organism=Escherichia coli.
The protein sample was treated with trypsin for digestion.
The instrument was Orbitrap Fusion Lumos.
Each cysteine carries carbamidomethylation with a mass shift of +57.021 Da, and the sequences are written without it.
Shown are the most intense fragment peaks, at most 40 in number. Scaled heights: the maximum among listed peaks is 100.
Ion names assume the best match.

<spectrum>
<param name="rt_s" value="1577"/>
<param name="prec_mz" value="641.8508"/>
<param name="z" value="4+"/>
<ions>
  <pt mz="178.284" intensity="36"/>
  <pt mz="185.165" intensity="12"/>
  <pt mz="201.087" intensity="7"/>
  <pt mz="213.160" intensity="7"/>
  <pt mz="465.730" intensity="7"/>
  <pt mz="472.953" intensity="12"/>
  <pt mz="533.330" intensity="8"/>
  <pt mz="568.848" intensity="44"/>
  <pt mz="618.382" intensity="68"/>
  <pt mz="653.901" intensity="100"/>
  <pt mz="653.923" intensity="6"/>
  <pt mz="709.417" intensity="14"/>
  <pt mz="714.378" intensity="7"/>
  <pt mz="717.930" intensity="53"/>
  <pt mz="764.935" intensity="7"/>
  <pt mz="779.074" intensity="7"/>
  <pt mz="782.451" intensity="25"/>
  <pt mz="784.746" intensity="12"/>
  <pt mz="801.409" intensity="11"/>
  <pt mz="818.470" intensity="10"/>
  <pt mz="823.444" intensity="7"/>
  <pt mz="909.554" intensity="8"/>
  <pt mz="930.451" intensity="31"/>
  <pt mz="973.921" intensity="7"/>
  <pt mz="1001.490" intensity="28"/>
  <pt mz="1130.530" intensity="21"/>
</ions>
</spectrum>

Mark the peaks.
909.554,y8
533.330,y9^2+
568.848,y10^2+
618.382,y11^2+
653.901,y12^2+
717.930,y13^2+
782.451,y14^2+
784.746,y21^3+
213.160,b2
714.378,b6
801.409,b7
930.451,b8
465.730,b8^2+
1001.490,b9
1130.530,b10
709.417,y13-NH3^2+
185.165,a2
201.087,internal EA

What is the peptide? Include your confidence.
VLSREESEAEQAVARPQVTVIPR, very strong

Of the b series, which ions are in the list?
b2, b6, b7, b8, b9 and b10.

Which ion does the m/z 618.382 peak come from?
The signal at m/z 618.382 is annotated y11^2+: the last 11 residues (VARPQVTVIPR), charge 2+.